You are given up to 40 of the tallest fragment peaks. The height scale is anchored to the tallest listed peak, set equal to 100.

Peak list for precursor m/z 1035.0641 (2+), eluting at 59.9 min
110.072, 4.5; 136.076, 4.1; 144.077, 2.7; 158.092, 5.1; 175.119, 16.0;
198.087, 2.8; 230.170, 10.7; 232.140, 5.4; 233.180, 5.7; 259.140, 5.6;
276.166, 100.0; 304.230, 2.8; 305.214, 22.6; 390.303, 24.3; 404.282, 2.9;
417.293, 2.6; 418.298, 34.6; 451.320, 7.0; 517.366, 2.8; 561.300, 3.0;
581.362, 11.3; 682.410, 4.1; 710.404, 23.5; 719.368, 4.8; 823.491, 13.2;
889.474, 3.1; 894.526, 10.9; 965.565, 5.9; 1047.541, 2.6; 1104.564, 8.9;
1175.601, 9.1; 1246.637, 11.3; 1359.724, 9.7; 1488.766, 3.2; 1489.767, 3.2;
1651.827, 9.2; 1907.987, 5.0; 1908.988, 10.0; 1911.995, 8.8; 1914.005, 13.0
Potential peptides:
  (tmtpro)-IYELAAGGTAVGTGLN(deam)TR - 0.99
PTMs: a TMTpro tag on the N-terminus and deamidation on N16
Calculated mass: 2068.1125 Da
Precursor mass error: +0.5 ppm
Intensity explained: 80%
From protein: Fumarate hydratase, mitochondrial (FH, P07954)
Protein positions: 269-286
Neutral mass: 2068.114 Da
Residues the ladder does not order: G8-T9, A10-V11, G12-T13, G14-N16
Annotation: Imm-Y at 136.076, y1-17 at 158.092, y1 at 175.119, y2-17 at 259.140, y2 at 276.166, cleaved tag at 305.214, a1 at 390.303, b1 at 418.298, y5 at 561.300, b2 at 581.362, a3 at 682.410, b3 at 710.404, y7 at 719.368, b4 at 823.491, y9 at 889.474, b5 at 894.526, b6 at 965.565, y11 at 1047.541, y12 at 1104.564, y13 at 1175.601, y14 at 1246.637, y15 at 1359.724, y16 at 1488.766, y16 isotope at 1489.767, y17 at 1651.827

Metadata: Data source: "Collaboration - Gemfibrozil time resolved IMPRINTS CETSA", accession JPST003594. This one is from Homo sapiens. PC3 cells treated with gemfibrozil or DMSO, heat-challenged at several temperatures, soluble proteins digested, TMT16 labelled and pooled per temperature, fractionated offline, analysed on a Q Exactive. Experimental condition: strain: PC3; fraction: 12. Digested with trypsin. Measured on Q Exactive (HCD).